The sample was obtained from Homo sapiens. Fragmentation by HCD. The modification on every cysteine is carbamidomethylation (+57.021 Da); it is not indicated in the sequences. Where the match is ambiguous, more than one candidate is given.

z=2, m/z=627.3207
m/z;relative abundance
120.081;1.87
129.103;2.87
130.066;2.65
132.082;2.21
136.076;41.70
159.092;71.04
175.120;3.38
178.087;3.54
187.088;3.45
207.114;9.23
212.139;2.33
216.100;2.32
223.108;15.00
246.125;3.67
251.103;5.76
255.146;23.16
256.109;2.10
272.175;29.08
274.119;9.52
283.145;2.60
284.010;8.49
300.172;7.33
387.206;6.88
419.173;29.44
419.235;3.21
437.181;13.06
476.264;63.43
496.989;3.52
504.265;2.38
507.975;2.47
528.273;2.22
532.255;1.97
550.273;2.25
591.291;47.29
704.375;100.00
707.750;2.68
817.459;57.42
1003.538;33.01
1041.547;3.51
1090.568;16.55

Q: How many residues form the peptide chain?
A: Residue count: 10.

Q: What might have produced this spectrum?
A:
1) YSWLLDGFPR - secure

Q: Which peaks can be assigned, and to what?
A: y6 (704.38) | immonium W (159.09) | y4 (476.26) | y7 (817.46) | y5 (591.29) | immonium Y (136.08) | y8 (1003.54) | b3-H2O (419.17) | y2 (272.18) | y2-NH3 (255.15) | y9 (1090.57) | a2 (223.11) | b3 (437.18) | int SW (274.12) | int WL (300.17) | int SWL (387.21) | b2 (251.10) | int SW-CO (246.13) | y1 (175.12) | b4 (550.27) | int SW-H2O (256.11) | b4-H2O (532.26) | immonium F (120.08)